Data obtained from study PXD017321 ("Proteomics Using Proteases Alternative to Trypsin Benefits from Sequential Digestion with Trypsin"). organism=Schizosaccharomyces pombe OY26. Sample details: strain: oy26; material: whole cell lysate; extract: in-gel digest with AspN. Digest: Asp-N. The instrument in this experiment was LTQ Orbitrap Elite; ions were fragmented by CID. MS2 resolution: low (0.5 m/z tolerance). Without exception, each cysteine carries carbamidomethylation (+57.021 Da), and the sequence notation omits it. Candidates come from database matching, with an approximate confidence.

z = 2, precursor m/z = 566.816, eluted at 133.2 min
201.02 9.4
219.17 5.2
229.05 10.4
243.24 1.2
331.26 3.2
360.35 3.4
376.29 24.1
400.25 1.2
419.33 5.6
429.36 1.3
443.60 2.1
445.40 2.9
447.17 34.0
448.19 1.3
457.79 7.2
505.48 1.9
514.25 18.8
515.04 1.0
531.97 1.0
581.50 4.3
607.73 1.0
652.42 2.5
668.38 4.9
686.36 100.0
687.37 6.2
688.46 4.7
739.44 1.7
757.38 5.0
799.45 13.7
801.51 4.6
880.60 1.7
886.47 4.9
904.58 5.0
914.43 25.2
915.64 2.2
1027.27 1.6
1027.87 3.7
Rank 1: DIFAPGSLILS
Posterior probability: 0.99
Molecular formula: C53H85N11O16
Theoretical neutral mass: 1131.6176 Da
Matched intensity: 81%
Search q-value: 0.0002
From protein: Subtilase-type proteinase psp3 (psp3, Q9UTS0)
Protein positions: 368-378
Taxon: Schizosaccharomyces pombe
Precursor neutral mass: 1131.617 Da
Order taken from the database: D1-I2, P5-S7
Fragment assignments:
201.02 9.4 (a2 or y2-H2O)
219.17 5.2 (y2)
229.05 10.4 (b2)
243.24 1.2 (n/a)
331.26 3.2 (n/a)
360.35 3.4 (n/a)
376.29 24.1 (b3)
400.25 1.2 (n/a)
419.33 5.6 (a4)
429.36 1.3 (n/a)
443.60 2.1 (n/a)
445.40 2.9 (y4)
447.17 34.0 (b4)
448.19 1.3 (b4 13C)
457.79 7.2 (n/a)
505.48 1.9 (n/a)
514.25 18.8 (y5-H2O)
515.04 1.0 (n/a)
531.97 1.0 (n/a)
581.50 4.3 (n/a)
607.73 1.0 (n/a)
652.42 2.5 (n/a)
668.38 4.9 (y7-H2O)
686.36 100.0 (y7)
687.37 6.2 (y7 13C)
688.46 4.7 (n/a)
739.44 1.7 (n/a)
757.38 5.0 (y8)
799.45 13.7 (n/a)
801.51 4.6 (b8)
880.60 1.7 (n/a)
886.47 4.9 (n/a)
904.58 5.0 (y9)
914.43 25.2 (b9)
915.64 2.2 (n/a)
1027.27 1.6 (n/a)
1027.87 3.7 (b10)